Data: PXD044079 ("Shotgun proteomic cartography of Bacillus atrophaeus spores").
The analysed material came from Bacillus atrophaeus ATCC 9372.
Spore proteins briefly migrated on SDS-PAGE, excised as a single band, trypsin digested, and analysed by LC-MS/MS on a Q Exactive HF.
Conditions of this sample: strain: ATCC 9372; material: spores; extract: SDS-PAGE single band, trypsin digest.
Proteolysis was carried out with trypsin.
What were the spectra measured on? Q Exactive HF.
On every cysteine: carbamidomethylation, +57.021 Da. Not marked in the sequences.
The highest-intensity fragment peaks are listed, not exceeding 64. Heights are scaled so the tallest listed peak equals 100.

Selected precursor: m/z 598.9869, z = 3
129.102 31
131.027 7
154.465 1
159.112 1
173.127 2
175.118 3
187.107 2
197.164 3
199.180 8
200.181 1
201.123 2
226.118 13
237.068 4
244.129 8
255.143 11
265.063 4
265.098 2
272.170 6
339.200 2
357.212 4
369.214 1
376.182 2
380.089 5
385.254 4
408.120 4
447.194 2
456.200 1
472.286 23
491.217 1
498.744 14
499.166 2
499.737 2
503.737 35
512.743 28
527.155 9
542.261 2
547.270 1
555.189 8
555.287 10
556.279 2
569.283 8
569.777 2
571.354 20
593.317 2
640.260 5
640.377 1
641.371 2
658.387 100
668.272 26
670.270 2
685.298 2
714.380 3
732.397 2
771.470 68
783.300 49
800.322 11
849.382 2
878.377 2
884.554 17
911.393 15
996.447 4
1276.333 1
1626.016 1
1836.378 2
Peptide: M(+15.99)YD(-18.01)FLDKLISVSLPR - 0.85
Modified residues: oxidation on M1 and dehydration on D3
Molecular formula: C83H131N19O23S
Matched intensity: 72%
Backbone bonds with an ion: 12 of 14
Protein match: Large ribosomal subunit protein uL5 (rplE, A0ABM5M3M0)
Residues: 96-110
Protein's organism: Bacillus atrophaeus
Residues the ladder does not order: M1-D3
Peak annotations: 159.112 [int. SV-CO], 173.127 [int. IS-CO], 175.118 [y1+], 187.107 [int. SV], 201.123 [int. IS], 244.129 [int. DK], 255.143 [y2-NH3+], 272.170 [y2+], 357.212 [int. LDK], 385.254 [y3+], 408.120 [b3+], 447.194 [b7-H2O++], 456.200 [b7++], 472.286 [y4+], 503.737 [b8-H2O++], 512.743 [b8++], 555.189 [b4+], 569.283 [b9++], 571.354 [y5+], 640.377 [y6-H2O+], 658.387 [y6+], 668.272 [b5+], 771.470 [y7+], 783.300 [b6+], 884.554 [y8+], 911.393 [b7+]